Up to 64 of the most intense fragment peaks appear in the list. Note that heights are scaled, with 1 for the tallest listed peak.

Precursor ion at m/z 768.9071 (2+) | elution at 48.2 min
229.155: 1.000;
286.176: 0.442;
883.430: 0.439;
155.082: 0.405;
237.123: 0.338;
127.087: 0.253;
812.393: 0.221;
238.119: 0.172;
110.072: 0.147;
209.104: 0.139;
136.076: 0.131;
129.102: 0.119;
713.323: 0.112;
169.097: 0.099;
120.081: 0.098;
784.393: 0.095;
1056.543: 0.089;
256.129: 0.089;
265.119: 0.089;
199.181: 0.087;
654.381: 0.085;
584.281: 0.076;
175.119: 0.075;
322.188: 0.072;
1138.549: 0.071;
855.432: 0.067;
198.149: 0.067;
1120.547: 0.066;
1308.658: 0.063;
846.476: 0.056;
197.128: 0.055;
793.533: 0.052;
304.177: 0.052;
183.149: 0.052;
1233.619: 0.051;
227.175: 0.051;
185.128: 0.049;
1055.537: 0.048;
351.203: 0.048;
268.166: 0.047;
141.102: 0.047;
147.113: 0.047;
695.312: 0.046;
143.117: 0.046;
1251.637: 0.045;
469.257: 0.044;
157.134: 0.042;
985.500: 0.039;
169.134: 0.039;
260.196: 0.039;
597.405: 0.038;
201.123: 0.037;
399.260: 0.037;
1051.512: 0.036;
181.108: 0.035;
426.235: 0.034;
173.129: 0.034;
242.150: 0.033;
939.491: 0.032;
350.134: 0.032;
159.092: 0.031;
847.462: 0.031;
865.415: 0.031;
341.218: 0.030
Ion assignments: y2 +PL at 229.155; y3 +G at 286.176; y4 +I at 399.260; y7 +PAS at 654.381; b2 +HA at 209.104; b3 +L at 322.188; b4 +F at 469.257; b5 +D at 584.281; b6 +E at 713.323; b7 +V at 812.393; b8 +A at 883.430; b10 +PA at 1051.512; b11 +S at 1138.549; b12 +I at 1251.637; b13 +G at 1308.658; y3-H2O at 268.166; b3-H2O at 304.177; b6-H2O at 695.312; b8-H2O at 865.415; b11-H2O at 1120.547; b12-H2O at 1233.619; a2 at 181.108; a7 at 784.393; a8 at 855.432; internal-GP-CO at 127.087; internal-AP-CO at 141.102; internal-GP at 155.082; internal-AL-CO at 157.134; internal-AP at 169.097; internal-SI-CO at 173.129; internal-AL at 185.128; internal-SI at 201.123; internal-PAS-H2O at 238.119; internal-PAS at 256.129; internal-PASIG at 426.235; H immonium at 110.072; F immonium at 120.081
Likeliest peptide: HALFDEVAPASIGPL
Chance of being right: 0.99
Alternative assignments: none in contention
Mods: none | Chemical formula: C71H109N17O21 | Precursor mass error: +0.8 ppm | Intensity explained: 73% | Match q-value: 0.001 | Protein match: DeoR family transcriptional regulator (A6E75_21895, A0A2T9Q3G4) | Organism: Salmonella enterica | Peptide ends: one end was not made by the enzyme | Stretches of unproven order: H1-A2, P9-A10, P14-L15

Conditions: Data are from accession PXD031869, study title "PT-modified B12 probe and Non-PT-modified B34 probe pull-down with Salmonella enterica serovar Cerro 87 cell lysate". The biological material was derived from Salmonella enterica subsp. enterica serovar Cerro. Streptavidin bead pull-down with biotinylated DNA probes, SDS-PAGE, in-gel trypsin digestion, Strata X desalting, nano-LC C18 (44 min gradient), Q Exactive HCD MS/MS, Mascot search. Experimental condition: strain: Cerro 87; material: cell lysate pull-down; medium: LB; treatment: PT-modified DNA probe B12 pull-down. Digested with trypsin. Note that the instrument was Q Exactive.